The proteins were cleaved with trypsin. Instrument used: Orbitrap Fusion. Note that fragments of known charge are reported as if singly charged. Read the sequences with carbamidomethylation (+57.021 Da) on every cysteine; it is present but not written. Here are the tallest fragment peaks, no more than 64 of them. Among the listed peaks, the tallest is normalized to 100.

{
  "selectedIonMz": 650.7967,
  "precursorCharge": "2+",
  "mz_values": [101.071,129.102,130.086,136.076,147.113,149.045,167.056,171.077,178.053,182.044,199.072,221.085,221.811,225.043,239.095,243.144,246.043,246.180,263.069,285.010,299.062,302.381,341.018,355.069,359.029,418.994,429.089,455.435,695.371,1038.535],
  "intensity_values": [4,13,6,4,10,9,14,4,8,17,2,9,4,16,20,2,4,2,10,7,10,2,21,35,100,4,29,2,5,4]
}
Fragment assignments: [(147.113, "y(1) +K"), (246.180, "y(2) +V"), (695.371, "y(6)"), (263.069, "b(2) +DM(ox)"), (129.102, "y(1)-H2O"), (130.086, "y(1)-NH3"), (199.072, "b(2)-CH4SO"), (101.071, "imm Q"), (136.076, "imm Y")]
Proposed sequence: DM(ox)SQQTGYQVK (90%)
Share of listed intensity explained: 15%
Measured neutral mass: 1299.579 Da